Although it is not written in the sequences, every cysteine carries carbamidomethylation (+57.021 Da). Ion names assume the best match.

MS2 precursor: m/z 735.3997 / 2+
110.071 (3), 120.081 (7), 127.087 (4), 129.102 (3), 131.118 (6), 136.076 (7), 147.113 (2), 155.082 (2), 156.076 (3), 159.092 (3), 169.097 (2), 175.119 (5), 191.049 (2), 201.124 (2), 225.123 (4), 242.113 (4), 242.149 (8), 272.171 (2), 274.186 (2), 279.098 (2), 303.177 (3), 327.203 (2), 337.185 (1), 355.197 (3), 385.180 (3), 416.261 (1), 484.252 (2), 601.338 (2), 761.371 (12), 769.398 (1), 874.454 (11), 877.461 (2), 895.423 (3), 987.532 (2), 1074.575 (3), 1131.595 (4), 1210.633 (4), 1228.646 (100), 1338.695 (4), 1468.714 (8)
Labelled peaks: y1 +R = 175.119, y3 +GA = 303.177, y4 +I = 416.261, y6 +NA = 601.338, y7 +C = 761.371, y8 +L = 874.454, y9 +L = 987.532, y10 +S = 1074.575, y11 +G = 1131.595, y12 +P = 1228.646, b2 +IQ = 242.149, y12-18 = 1210.633, y13-18 = 1338.695, b2-17 = 225.123, int. PG-28 = 127.087, int. PG = 155.082, int. SL = 201.124, int. PGS = 242.113, int. PGSL = 355.197
Peptide candidates:
#1 IQPGSLLCNAIGAR, 0.99
PTMs: only the fixed ones; Mass error: +1.9 ppm; Bonds covered: 10 of 13; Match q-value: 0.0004; Neutral mass: 1468.785 Da; Order not fixed by the main ion series: I1-Q2, N9-A10, G12-A13

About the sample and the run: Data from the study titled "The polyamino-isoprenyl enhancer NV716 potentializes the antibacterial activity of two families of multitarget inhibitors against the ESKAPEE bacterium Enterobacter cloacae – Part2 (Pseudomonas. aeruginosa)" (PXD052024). Source species: Pseudomonas aeruginosa BWHPSA046. Experimental condition: strain: PAO1; material: total cell lysate; extract: streptavidin enrichment of desthiobiotin-clicked proteins. Digestion enzyme: trypsin. Mass spectrometer: Q Exactive Plus. Where isotope peaks gave a fragment's charge, it was converted to its singly charged m/z.